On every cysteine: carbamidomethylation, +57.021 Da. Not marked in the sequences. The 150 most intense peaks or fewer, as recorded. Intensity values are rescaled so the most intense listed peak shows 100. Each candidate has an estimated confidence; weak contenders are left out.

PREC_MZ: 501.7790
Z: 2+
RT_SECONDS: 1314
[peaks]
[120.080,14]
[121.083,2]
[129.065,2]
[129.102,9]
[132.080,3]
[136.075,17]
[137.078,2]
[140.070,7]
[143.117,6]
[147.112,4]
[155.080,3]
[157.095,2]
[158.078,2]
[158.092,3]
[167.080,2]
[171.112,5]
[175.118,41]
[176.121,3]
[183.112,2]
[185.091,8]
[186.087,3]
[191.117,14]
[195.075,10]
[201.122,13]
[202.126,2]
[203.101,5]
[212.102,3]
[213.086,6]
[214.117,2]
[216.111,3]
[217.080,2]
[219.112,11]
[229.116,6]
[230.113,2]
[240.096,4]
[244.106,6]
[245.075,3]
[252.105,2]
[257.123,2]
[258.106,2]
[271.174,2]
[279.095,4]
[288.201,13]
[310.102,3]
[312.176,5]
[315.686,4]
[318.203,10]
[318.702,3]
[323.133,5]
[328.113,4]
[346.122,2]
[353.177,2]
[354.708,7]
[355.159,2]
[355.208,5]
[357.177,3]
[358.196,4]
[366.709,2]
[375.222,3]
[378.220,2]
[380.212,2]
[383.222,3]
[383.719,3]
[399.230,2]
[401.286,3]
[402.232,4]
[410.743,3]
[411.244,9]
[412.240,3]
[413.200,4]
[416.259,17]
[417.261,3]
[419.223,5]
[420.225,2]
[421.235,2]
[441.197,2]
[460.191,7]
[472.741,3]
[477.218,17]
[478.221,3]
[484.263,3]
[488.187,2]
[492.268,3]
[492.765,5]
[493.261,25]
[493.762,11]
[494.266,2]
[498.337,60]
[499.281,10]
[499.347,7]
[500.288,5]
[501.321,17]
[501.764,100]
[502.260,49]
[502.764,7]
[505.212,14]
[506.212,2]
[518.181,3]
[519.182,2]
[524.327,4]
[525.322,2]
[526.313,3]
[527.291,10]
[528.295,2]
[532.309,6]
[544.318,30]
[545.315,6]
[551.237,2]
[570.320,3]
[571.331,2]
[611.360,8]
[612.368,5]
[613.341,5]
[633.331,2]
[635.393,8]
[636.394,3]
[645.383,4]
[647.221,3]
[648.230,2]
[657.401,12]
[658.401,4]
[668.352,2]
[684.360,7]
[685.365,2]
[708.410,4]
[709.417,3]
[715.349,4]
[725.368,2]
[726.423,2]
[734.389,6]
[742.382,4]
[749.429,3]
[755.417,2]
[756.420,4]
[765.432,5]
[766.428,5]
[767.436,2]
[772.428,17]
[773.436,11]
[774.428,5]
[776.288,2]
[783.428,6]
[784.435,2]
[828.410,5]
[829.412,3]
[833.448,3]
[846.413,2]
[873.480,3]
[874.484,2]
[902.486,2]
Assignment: [Gln->pyro-Glu]-QAANHPLLR, probability 0.99
Matched intensity: 26% | Cleavages seen: 7 of 8 | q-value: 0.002 | Taxon: Caenorhabditis elegans | Measured neutral mass: 1001.543 Da | Stretches of unproven order: Q1-A2
Identified fragments: 175.118: y1; 288.201: y2; 401.286: y3; 498.337: y4; 635.393: y5; 318.203: y5++; 749.429: y6; 375.222: y6++; 410.743: y7++; 505.212: b5; 715.349: b7; 158.092: y1-NH3; 271.174: y2-NH3; 366.709: y6-NH3++; 402.232: y7-NH3++; 488.187: b5-NH3; 244.106: b5-H2O++; 155.080: a2; 477.218: a5; 492.765: precursor-H2O++; 493.261: precursor-NH3++; 257.123: internal AAN; 176.121: y1 M+1; 318.702: y5++ M+1; 478.221: a5 M+1; 493.762: precursor-NH3++ M+1; 494.266: precursor-NH3++ M+2; 506.212: b5 M+1; 636.394: y5 M+1

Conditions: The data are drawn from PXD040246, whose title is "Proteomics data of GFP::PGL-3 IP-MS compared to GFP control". Biological source: Caenorhabditis elegans. Sample conditions: material: embryos; treatment: heat stress (26 °C); extract: GFP-Trap immunoprecipitation. Proteins were proteolysed with trypsin. These are HCD spectra acquired on Orbitrap Exploris 480.